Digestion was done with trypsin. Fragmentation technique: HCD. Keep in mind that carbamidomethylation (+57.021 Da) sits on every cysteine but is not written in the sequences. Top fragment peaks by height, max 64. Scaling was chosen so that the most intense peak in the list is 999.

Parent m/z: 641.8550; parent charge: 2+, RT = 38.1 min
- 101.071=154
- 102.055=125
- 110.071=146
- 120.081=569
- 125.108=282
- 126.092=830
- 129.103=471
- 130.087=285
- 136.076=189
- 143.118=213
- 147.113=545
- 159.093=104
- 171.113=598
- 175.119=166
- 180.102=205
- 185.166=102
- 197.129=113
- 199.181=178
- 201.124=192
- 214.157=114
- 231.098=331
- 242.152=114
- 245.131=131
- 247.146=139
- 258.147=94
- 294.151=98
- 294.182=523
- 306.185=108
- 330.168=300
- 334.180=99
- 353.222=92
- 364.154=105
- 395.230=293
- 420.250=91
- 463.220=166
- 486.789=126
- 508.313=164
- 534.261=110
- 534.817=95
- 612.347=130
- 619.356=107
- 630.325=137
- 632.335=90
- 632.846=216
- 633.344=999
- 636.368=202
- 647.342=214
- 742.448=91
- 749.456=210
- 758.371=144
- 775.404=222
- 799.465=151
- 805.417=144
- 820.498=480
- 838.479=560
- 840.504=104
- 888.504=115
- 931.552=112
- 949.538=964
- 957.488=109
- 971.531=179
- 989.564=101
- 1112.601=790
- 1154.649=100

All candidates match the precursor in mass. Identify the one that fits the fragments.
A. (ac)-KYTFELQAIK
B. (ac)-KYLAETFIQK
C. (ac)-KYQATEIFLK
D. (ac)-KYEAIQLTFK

Option D.

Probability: 99%
Assignments: 101.071 imm. Q | 102.055 imm. E | 120.081 imm. F | 129.103 y1-H2O | 130.087 y1-NH3 | 136.076 imm. Y | 143.118 a1 | 147.113 y1 | 171.113 b1 | 214.157 int IQ-CO | 242.152 int IQ | 294.182 y2 | 306.185 a2 | 334.180 b2 | 364.154 int YEA | 395.230 y3 | 463.220 b3 | 508.313 y4 | 534.261 b4 | 632.846 precursor-H2O(2+) | 633.344 precursor-NH3(2+) | 636.368 y5 | 647.342 b5 | 749.456 y6 | 758.371 b6-NH3 | 775.404 b6 | 820.498 y7 | 949.538 y8 | 1112.601 y9